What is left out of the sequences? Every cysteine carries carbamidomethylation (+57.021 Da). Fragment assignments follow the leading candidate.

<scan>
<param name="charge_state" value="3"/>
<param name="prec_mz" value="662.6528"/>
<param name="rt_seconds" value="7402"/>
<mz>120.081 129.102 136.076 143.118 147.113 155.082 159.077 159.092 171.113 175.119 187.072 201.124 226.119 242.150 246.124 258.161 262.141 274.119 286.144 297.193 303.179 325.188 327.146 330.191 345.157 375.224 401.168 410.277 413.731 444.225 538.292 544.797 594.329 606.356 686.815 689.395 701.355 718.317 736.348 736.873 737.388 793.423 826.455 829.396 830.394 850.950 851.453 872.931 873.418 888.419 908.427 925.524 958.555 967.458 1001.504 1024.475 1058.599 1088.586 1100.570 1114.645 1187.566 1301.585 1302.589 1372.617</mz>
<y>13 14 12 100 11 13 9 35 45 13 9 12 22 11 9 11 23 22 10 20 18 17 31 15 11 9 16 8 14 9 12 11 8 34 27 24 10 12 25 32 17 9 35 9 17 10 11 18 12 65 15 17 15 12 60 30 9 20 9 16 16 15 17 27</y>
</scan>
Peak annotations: 147.11 = y1 +K; 262.14 = y2 +D; 375.22 = y3 +L; 538.29 = y4 +Y; 701.36 = y5 +Y; 830.39 = y6 +E; 967.46 = y7 +H; 1024.48 = y8 +G; 1301.59 = y10 +NY; 1372.62 = y11 +A; 686.82 = y11^2+; 736.35 = y12^2+ +V; 829.40 = y13^2+ +W; 908.43 = y15^2+ +AS; 171.11 = b2 +AV; 242.15 = b3 +A; 129.10 = y1-H2O; 143.12 = a2; 327.15 = ASW-H2O internal; 345.16 = ASW internal; 444.23 = VASW internal; 136.08 = imm. Y; 159.09 = imm. W; 1302.59 = y10 isotope
Sequences that fit:
* AVASWVANYGHEYYLDK	0.99
Modified residues: none | Molecular formula: C93H128N22O27 | Monoisotopic mass: 1984.9319 Da | Protein match: Acyl-CoA dehydrogenase FadE12 (fadE12, P9WQG3) | Organism: Mycobacterium tuberculosis | Measured neutral mass: 1984.937 Da | Order not fixed by the main ion series: A1-V2, N8-Y9
Probable co-eluting peptide: ADVDLGDIVYVHGAVISSR/3 at m/z 662.68, with 175.12 = y1; 187.07 = b2; 401.17 = b4; 689.40 = y7; 826.46 = y8; 925.52 = y9; 1088.59 = y10

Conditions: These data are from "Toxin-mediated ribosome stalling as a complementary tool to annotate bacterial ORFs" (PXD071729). The sample was sourced from Mycobacterium tuberculosis H37Rv. Protease used: trypsin. The instrument in this experiment was Orbitrap Eclipse.